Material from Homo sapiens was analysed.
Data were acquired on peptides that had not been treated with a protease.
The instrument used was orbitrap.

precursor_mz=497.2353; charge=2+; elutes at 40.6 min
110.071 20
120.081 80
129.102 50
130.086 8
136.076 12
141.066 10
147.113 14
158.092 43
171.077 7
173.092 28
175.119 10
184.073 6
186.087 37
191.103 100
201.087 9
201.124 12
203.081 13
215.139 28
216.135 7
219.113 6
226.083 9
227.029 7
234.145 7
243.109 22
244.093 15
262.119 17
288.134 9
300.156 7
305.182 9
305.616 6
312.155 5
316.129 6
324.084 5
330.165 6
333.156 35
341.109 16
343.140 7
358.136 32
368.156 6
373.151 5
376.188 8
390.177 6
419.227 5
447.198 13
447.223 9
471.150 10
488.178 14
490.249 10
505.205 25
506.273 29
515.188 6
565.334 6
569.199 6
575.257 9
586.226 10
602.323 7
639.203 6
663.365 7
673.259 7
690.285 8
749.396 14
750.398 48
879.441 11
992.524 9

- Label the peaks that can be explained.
  y2 +TA 191.10
b2 +NA 186.09
b3 +F 333.16
b4 +N 447.20
b5 +Q 575.26
b6 +D 690.29
y2-H2O 173.09
b3-NH3 316.13
b6-NH3 673.26
a2 158.09
internal DIT-H2O 312.16
internal DIT 330.17
internal NQD 358.14
internal FNQ 390.18
internal FNQD 505.21
imm(F) 120.08

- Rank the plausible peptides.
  {"NAFNQDITA": "high"}

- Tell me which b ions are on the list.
  b2, b3, b4, b5 and b6.

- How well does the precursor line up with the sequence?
  The m/z calculates to 497.2354, so the error is -0.3 ppm.